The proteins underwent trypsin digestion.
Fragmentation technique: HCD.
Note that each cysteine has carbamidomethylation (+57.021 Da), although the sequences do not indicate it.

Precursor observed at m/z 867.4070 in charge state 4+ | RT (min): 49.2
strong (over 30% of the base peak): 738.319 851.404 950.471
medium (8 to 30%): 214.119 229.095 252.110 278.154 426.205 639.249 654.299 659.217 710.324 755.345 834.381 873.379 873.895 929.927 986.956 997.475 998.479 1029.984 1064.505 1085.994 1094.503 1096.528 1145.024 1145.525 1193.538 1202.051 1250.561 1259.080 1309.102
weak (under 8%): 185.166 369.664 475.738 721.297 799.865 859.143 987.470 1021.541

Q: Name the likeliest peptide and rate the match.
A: NHSEGGGVIVNNTESILM(ox)SYDHVELTFNDMK (near certain)

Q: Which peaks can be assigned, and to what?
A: 738.32 is b8, 851.40 is b9, 950.47 is b10, 639.25 is b7, 1029.98 is y17(2+), 929.93 is y15(2+), 1094.50 is y18(2+), 1145.53 is y19(2+) M+1, 278.15 is y2, 252.11 is b2, 710.32 is a8, 1250.56 is y21-17(2+), 1202.05 is y20(2+), 1259.08 is y21(2+), 998.48 is y8 M+1, 755.35 is y6, 426.21 is b9(2+), 1096.53 is y9, 1145.02 is y19(2+), 997.48 is y8, 1193.54 is y20-17(2+), 654.30 is y5, 834.38 is b9-17, 229.10 is NN internal, 1064.51 is b11, 214.12 is VN internal, 873.38 is y14(2+), 1085.99 is y18-17(2+), 721.30 is b8-17, 369.66 is b8(2+), 987.47 is b27(3+), 475.74 is b10(2+), 799.87 is y13(2+)